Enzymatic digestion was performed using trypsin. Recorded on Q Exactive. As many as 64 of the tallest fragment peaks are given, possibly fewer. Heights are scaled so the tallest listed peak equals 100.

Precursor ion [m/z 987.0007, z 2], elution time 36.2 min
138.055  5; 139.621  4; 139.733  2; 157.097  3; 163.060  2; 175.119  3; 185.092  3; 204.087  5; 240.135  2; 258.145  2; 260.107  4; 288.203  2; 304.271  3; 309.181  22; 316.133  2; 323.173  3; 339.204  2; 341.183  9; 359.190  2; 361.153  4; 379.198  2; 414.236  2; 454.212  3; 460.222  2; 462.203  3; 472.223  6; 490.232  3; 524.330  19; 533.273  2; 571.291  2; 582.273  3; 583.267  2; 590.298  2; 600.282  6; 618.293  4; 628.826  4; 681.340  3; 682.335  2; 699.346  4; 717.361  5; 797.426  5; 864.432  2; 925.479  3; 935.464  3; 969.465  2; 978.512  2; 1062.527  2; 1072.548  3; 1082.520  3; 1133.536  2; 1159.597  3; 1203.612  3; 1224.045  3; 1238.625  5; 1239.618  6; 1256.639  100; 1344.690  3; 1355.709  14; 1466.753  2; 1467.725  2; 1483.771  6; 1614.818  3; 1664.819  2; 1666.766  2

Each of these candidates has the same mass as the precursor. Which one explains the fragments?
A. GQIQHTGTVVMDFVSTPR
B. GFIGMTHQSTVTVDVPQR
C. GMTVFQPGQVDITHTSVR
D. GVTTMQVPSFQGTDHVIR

D
Matching b and y ions: 1 for A, 1 for B, 1 for C and 18 for D.

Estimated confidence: confident
Explained peaks: 175.12 is y1, 288.20 is y2, 524.33 is y4, 797.43 is y7, 925.48 is y8, 1072.55 is y9, 1159.60 is y10, 1256.64 is y11, 628.83 is y11^2+, 1355.71 is y12, 1483.77 is y13, 1614.82 is y14, 157.10 is b2, 258.15 is b3, 359.19 is b4, 490.23 is b5, 618.29 is b6, 717.36 is b7, 571.29 is y10-18^2+, 1238.63 is y11-18, 1239.62 is y11-17, 1466.75 is y13-17, 240.14 is b3-18, 341.18 is b4-18, 472.22 is b5-18, 600.28 is b6-18, 699.35 is b7-18, 590.30 is a6, 185.09 is internal PS, 260.11 is internal MQ, 361.15 is internal TMQ, 460.22 is internal TMQV, 462.20 is internal TTMQ